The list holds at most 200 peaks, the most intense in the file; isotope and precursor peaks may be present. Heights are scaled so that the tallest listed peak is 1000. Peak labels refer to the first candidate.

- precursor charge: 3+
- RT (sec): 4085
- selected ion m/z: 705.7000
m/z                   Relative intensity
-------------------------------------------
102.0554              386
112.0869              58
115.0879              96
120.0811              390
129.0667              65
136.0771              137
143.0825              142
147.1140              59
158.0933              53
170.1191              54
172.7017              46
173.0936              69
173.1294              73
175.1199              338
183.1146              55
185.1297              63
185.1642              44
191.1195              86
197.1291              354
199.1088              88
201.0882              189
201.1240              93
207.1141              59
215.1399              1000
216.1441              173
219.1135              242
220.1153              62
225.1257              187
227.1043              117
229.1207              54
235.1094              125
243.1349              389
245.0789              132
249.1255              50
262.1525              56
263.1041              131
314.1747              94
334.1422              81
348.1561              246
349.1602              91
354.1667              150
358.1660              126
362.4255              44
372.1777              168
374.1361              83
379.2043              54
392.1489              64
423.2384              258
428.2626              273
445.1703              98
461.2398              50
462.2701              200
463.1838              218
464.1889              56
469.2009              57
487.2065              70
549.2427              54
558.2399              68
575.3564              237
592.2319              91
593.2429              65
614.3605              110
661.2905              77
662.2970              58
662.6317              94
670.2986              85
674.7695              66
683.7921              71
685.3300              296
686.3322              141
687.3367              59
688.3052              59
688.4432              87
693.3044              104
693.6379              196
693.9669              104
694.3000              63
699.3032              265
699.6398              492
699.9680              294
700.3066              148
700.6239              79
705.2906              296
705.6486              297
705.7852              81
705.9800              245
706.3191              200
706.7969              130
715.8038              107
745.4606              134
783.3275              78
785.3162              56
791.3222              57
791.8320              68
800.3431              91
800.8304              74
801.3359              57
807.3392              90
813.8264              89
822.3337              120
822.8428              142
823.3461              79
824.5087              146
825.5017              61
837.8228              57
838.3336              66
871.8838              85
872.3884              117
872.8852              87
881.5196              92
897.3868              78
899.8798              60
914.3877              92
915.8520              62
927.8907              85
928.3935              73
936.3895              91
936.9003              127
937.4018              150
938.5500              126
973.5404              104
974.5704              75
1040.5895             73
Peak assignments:
102.0554: immonium E
175.1199: y1
575.3564: y5
462.2701: y4
143.0825: b2
745.4606: y7
973.5404: y9
115.0879: a2
688.4432: y6
112.0869: immonium R-NH3
262.1525: y2
158.0933: y1-NH3
Proposed peptide: AAPETGIMELENNGLITVSR (highly likely, 90%)
Monoisotopic mass: 2114.0678 Da; Mass error: +4.9 ppm; Cleavages seen: 8 of 19; Organism: Saccharomyces cerevisiae

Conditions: Taxon: Saccharomyces cerevisiae. Conditions of this sample: material: mitochondria; genotype: wild type; method: Orbitrap Exploris 480, DDA positive mode. Proteins were subjected to digestion with trypsin. For these spectra the fragmentation method was HCD.